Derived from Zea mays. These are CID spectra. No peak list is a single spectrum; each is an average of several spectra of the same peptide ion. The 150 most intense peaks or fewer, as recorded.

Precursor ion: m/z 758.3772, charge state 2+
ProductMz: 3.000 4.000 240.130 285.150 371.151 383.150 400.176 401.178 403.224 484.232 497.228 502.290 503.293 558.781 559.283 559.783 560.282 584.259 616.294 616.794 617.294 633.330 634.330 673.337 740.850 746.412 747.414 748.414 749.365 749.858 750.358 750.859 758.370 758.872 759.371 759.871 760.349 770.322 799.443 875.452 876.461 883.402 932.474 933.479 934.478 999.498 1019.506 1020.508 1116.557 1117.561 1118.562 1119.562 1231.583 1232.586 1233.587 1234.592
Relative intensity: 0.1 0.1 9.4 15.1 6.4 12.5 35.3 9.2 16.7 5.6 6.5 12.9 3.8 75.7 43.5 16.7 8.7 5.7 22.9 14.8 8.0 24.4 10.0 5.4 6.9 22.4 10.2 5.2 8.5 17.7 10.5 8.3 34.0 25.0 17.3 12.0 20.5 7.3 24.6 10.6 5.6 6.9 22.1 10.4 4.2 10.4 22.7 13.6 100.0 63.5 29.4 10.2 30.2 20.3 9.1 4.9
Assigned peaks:
285.150: b3
371.151: internal PSGE
383.150: b4-NH3
400.176: b4
401.178: b4 isotope
403.224: y3
484.232: internal PSGEI
497.228: b5
502.290: y4
503.293: y4 isotope
558.781: y10++
559.283: y10++ isotope
559.783: y10++ 2nd isotope
560.282: y10++ 3rd isotope
584.259: b6
616.294: y11++
616.794: y11++ isotope
617.294: y11++ 2nd isotope
633.330: y5
634.330: y5 isotope
746.412: y6
747.414: y6 isotope
748.414: y6 2nd isotope
749.365: parent-H2O++
749.858: parent-NH3++
750.358: parent-NH3++ isotope
750.859: parent-NH3++ 2nd isotope
758.370: parent++
758.872: parent++ isotope
759.371: parent++ 2nd isotope
759.871: parent++ 3rd isotope
770.322: b8
875.452: y7
876.461: y7 isotope
883.402: b9
932.474: y8
933.479: y8 isotope
934.478: y8 2nd isotope
1019.506: y9
1020.508: y9 isotope
1116.557: y10
1117.561: y10 isotope
1118.562: y10 2nd isotope
1119.562: y10 3rd isotope
1231.583: y11
1232.586: y11 isotope
1233.587: y11 2nd isotope
1234.592: y11 3rd isotope
Top hit: GNIDPSGEIMVLDR (prob. 99%)
Modified residues: none
Calculated monoisotopic mass: 1514.7399 Da
Explained intensity: 92%
Cleavages seen: 9 of 13
Order taken from the database: G1-I3, L12-R14